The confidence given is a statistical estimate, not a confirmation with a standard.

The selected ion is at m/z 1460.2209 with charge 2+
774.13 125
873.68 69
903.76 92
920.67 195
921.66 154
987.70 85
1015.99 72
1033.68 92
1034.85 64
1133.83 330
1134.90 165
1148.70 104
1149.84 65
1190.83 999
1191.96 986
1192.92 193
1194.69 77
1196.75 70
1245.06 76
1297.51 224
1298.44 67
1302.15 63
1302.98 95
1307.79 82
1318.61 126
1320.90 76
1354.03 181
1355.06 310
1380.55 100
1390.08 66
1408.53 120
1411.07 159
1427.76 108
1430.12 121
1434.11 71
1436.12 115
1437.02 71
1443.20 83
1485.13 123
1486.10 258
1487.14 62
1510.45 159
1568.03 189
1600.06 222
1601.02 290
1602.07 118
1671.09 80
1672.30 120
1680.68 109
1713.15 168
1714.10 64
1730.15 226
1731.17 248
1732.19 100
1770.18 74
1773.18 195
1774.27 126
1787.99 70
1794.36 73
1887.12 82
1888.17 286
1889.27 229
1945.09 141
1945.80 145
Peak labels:
* 873.68 = y8
* 1133.83 = y10 +PY
* 1190.83 = y11 +G
* 1354.03 = y12 +Y
* 1485.13 = y13 +M
* 1600.06 = y14 +D
* 1671.09 = y15 +A
* 1887.12 = y17 +DT
* 920.67 = b9
* 1033.68 = b10 +L
* 1148.70 = b11 +D
* 1320.90 = b13 +TA
* 1436.12 = b14 +D
* 1730.15 = b16 +MY
* 1015.99 = b10-H2O
* 1302.98 = b13-H2O
* 1034.85 = b10 isotope
* 1134.90 = y10 isotope
* 1149.84 = b11 isotope
* 1437.02 = b14 isotope
* 1731.17 = b16 isotope
Potential peptides:
1) TAIESGITFLDTADMYGPYTNEILVGK (confidence 90%)
Modifications: none | Molecular formula: C131H203N29O44S | Calculated mass: 2918.4259 Da | Mass error: +0.4 ppm | Intensity explained: 36% | Backbone bonds with an ion: 10 of 26 | Measured neutral mass: 2918.427 Da

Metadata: The sample under study is from Selaginella moellendorffii. Sample conditions: run type: fraction series; material: green tissue; extract: native protein extract, size exclusion chromatography; fraction: SEC fraction 40. Protein cleavage by trypsin. Instrument for these spectra: Orbitrap Fusion Lumos. Fragments were measured at unit resolution, so match them within 0.5 m/z.